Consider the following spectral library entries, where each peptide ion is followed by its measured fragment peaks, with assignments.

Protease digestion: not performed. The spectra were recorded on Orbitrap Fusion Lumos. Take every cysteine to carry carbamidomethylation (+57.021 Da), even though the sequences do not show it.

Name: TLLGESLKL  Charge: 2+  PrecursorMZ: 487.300
101.071 : 3 / 120.080 : 1 / 129.102 : 19 / 132.102 : 2 "y1" /
136.076 : 2 / 142.122 : 1 / 143.118 : 5 "LG-28 internal" / 152.056 : 1 /
171.112 : 3 "LG internal" / 173.128 : 2 "SL-28 internal" / 185.164 : 2 / 187.144 : 100 "a2" /
197.128 : 1 "b2-18" / 199.180 : 3 "LL-28 internal" / 201.122 : 1 "SL internal" / 205.117 : 1 /
215.138 : 32 "b2" / 227.175 : 2 "LL internal" / 242.149 : 1 / 242.185 : 4 "y2-18" /
243.133 : 1 / 243.169 : 1 "y2-17" / 256.092 : 2 "GES-18 internal" / 260.196 : 15 "y2" /
274.102 : 4 "GES internal" / 296.196 : 2 / 300.154 : 2 "LGE internal" / 328.222 : 2 "b3" /
329.218 : 1 "SLK internal" / 341.181 : 1 / 348.216 : 4 / 353.216 : 2 /
359.191 : 3 / 366.226 : 3 / 369.176 : 8 / 373.279 : 2 "y3" /
380.235 : 1 "y7^2+" / 387.186 : 8 "LGES internal" / 413.236 : 1 "b8-17^2+" / 433.148 : 1 /
454.265 : 4 / 460.311 : 7 "y4" / 469.237 : 2 / 472.275 : 7 /
482.259 : 5 / 500.269 : 6 / 515.281 : 1 / 583.308 : 1 "b6-18" /
589.352 : 4 "y5" / 618.362 : 2 / 628.366 : 6 "y6-18" / 646.375 : 43 "y6" /
731.445 : 1 / 741.448 : 6 "y7-18" / 759.459 : 92 "y7" / 762.447 : 2 /
802.485 : 2 / 872.543 : 5 "y8"
Certainty: 99%

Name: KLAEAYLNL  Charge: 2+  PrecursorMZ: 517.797
110.071 : 10 / 120.081 : 8 / 129.102 : 47 / 132.102 : 16 "y1" /
136.076 : 27 "Imm-Y" / 143.118 : 7 / 155.117 : 4 / 157.133 : 3 /
165.054 : 3 / 166.086 : 3 / 171.113 : 3 / 173.128 : 4 /
182.081 : 10 / 185.164 : 6 / 187.107 : 4 / 187.144 : 6 /
199.180 : 6 / 200.139 : 7 / 201.123 : 3 / 212.091 : 7 /
213.159 : 4 / 226.154 : 7 / 227.175 : 6 / 228.134 : 9 "y2-18" /
229.117 : 16 "y2-17" / 246.144 : 15 "y2" / 249.158 : 5 / 253.117 : 6 /
272.123 : 3 "AEA internal" / 296.196 : 5 "b3-17" / 313.223 : 4 "b3" / 342.201 : 3 "y3-17" /
435.186 : 5 "AEAY internal" / 442.265 : 5 "b4" / 513.302 : 27 "b5" / 548.270 : 7 /
560.971 : 4 / 561.303 : 5 / 561.640 : 3 / 648.369 : 16 "a6" /
657.410 : 5 / 658.354 : 7 "b6-18" / 676.365 : 100 "b6" / 682.424 : 14 /
693.402 : 6 / 694.405 : 14 / 750.454 : 5 / 753.494 : 3 /
761.457 : 12 "a7" / 771.437 : 4 "b7-18" / 781.492 : 13 / 789.449 : 47 "b7" /
807.494 : 6 / 817.458 : 4 / 819.401 : 6 / 821.475 : 9 /
824.536 : 4 / 833.436 : 5 / 852.530 : 14 / 865.474 : 13 /
886.467 : 11 "b8-17" / 903.492 : 18 "b8" / 904.479 : 36 / 936.514 : 8
Certainty: 99%